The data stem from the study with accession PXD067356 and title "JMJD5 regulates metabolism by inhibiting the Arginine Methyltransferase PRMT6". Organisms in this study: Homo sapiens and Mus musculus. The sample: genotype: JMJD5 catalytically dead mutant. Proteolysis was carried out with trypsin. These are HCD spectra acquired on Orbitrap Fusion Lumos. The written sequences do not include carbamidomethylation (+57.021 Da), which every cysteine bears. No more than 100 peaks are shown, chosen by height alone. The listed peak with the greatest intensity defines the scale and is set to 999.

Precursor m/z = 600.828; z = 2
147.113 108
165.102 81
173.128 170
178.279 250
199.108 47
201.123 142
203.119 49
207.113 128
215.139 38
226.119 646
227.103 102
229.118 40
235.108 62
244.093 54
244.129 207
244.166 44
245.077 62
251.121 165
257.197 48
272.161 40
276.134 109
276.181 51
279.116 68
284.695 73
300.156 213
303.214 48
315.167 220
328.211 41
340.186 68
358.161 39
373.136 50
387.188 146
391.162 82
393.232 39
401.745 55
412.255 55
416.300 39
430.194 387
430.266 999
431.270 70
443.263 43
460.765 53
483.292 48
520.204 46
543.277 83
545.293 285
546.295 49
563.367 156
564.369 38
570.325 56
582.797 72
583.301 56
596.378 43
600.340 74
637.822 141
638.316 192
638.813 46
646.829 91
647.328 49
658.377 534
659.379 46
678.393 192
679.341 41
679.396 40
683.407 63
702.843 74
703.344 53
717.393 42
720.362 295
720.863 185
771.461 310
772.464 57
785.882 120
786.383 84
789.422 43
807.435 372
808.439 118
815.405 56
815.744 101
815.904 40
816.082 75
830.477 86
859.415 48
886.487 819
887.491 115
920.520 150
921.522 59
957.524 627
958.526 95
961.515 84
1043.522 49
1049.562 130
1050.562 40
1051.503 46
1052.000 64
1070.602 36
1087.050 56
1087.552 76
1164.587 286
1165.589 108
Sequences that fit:
#1 [+43.0058]-SLADILDPSVK - probable
PTMs: carbamylation on the N-terminus
Elemental formula: C52H89N13O19
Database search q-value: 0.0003
Order not fixed by the main ion series: P8-V10
What each peak is:
y4: 430.266
y8: 886.487
b2-H2O: 226.119
y9: 957.524
y6: 658.377
b4: 430.194
y7: 771.461
y5: 545.293
b3: 315.167
LAD internal: 300.156
b2: 244.129
DI-CO internal: 201.123
y8+i: 887.491
y1: 147.113
y9+i: 958.526
b5: 543.277
y4+i: 431.270
y7+i: 772.464
y4-H2O: 412.255
y5+i: 546.295
y6+i: 659.379
DI internal: 229.118
y10: 1070.602